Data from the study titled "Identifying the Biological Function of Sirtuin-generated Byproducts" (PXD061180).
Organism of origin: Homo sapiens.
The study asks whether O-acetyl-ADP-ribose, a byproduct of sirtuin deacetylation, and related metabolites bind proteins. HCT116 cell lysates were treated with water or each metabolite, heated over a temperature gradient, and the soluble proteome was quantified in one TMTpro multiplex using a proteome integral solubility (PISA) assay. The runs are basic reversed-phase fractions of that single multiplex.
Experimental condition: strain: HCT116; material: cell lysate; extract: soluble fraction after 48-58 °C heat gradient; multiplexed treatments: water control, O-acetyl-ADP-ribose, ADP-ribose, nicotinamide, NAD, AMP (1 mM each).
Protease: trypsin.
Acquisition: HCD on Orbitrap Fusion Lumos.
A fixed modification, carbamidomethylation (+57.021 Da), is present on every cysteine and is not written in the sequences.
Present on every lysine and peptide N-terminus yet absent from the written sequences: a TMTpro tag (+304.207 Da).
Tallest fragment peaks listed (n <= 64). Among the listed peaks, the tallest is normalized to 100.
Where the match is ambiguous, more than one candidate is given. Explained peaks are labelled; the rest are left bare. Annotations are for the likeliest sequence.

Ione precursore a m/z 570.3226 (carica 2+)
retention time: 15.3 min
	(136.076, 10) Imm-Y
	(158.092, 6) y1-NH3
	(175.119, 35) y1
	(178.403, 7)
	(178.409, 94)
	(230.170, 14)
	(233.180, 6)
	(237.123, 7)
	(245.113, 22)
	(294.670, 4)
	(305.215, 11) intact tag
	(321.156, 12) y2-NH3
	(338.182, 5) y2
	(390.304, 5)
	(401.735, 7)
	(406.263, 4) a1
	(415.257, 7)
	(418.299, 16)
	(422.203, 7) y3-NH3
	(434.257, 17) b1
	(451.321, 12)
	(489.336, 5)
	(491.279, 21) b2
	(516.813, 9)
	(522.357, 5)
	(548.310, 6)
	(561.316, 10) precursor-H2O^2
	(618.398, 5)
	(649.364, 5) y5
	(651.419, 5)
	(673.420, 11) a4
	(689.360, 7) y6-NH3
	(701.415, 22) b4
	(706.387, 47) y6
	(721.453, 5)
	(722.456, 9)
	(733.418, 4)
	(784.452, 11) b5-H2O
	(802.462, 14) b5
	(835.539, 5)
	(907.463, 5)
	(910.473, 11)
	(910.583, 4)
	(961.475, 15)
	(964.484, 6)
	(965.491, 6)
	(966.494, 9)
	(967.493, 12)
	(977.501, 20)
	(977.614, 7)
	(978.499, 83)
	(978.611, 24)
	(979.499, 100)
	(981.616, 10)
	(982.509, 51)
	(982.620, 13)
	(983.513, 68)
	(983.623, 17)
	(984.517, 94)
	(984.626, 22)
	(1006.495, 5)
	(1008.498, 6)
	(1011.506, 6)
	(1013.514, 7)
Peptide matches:
#1 EGPLTYR: 0.99
Modifications: only the fixed ones
Elemental formula: C45[13C]7H83N11[15N]2O15
Monoisotopic mass: 1138.6307 Da
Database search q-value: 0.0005
Species: Homo sapiens
Order not fixed by the main ion series: P3-L4